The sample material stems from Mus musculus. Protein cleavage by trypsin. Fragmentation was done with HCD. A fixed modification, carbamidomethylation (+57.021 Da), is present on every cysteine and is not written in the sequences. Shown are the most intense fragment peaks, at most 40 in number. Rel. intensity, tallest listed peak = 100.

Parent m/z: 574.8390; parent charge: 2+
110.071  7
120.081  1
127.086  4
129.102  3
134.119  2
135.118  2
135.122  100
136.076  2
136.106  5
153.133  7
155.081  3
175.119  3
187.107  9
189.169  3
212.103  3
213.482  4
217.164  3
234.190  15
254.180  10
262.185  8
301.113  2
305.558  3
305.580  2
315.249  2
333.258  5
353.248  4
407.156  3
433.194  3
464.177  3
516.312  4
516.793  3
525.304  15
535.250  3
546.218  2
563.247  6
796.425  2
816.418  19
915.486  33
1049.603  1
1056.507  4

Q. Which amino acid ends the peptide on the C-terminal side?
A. That is lysine (K).

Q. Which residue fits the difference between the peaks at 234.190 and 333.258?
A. Difference 99.068, in line with valine (V) (residue mass 99.068).

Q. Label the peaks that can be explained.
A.
  153.133 y1 +K[Label:13C(6)]
  254.180 y2 +T
  353.248 y3 +V
  516.312 y4 +Y
  816.418 y7 +GNE
  915.486 y8 +V
  1049.603 y9 +K[Label:13C(6)]
  525.304 y9^2
  234.190 b2 +VK[Label:13C(6)]
  333.258 b3 +V
  796.425 b7
  135.122 y1-18
  136.106 y1-17
  516.793 y9-17^2
  217.164 b2-17
  315.249 b3-18
  301.113 internal GNE
  407.156 internal NEY
  464.177 internal GNEY
  136.076 Y immonium

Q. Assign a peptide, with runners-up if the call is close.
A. VK[Label:13C(6)]VGNEYVTK[Label:13C(6)] (99%)

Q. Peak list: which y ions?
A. y1, y2, y3, y4, y7, y8 and y9.

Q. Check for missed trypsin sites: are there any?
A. None were missed.